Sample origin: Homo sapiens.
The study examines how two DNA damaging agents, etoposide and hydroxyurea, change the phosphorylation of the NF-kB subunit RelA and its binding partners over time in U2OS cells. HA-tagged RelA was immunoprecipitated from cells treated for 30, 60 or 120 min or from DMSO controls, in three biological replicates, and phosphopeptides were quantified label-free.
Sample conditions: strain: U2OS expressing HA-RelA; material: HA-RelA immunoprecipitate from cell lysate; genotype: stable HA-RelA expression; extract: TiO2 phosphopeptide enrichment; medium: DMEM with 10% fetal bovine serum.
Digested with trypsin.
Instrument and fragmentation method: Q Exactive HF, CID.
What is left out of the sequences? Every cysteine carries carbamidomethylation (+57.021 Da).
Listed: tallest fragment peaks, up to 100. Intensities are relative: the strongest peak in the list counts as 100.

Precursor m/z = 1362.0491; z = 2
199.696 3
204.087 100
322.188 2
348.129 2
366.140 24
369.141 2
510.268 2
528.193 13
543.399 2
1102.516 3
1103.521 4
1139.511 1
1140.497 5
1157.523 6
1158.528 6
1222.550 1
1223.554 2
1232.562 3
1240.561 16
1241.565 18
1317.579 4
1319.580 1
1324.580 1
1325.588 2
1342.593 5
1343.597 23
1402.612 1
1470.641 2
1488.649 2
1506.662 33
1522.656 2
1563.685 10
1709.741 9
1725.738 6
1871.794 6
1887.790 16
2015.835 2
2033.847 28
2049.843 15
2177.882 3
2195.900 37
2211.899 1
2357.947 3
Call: EEQYNSTFR plus an N-glycan near 1550 Da; its composition is open (strong)
Observed mass: 2722.084 Da
Fragment matches: 322.188 = y2, 510.268 = y4, 369.141 = b3-H2O, 204.087 = HexNAc oxonium, 366.140 = HexHexNAc oxonium, 528.193 = Hex2HexNAc oxonium, 1522.656 = Y1+Fuc, 1725.738 = Y2+Fuc